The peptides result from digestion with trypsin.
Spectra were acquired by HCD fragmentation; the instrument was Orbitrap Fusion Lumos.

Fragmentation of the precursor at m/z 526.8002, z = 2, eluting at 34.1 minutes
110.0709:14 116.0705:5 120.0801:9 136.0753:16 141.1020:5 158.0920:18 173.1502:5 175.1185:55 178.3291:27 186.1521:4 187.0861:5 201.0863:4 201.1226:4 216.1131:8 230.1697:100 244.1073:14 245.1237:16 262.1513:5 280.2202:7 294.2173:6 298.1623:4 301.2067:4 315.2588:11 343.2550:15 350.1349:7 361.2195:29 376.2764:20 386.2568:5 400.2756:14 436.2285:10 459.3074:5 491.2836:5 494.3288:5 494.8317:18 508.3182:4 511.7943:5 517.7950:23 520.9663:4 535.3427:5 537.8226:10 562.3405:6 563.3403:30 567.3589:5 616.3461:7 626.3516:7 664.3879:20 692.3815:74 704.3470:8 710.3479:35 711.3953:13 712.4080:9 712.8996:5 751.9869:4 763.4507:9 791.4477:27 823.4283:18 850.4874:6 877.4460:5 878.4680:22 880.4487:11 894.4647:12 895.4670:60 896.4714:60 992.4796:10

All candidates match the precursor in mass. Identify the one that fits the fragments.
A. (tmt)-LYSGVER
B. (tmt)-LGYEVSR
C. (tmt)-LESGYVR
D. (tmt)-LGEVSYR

It is B, (tmt)-LGYEVSR. Looking at matched b and y ions, we get 4 for A, 9 for B, 5 for C and 5 for D.

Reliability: 99%
Ion assignments: y1 (175.1185); y2 (262.1513); y3 (361.2195); y6 (710.3479); b1 (343.2550); b2 (400.2756); b3 (563.3403); b4 (692.3815); b5 (791.4477); y1-NH3 (158.0920); y2-NH3 (245.1237); a1 (315.2588); a3 (535.3427); a4 (664.3879); a5 (763.4507); parent-H2O^2 (517.7950); internal GYE (350.1349); Imm-Y (136.0753); tag ion (230.1697)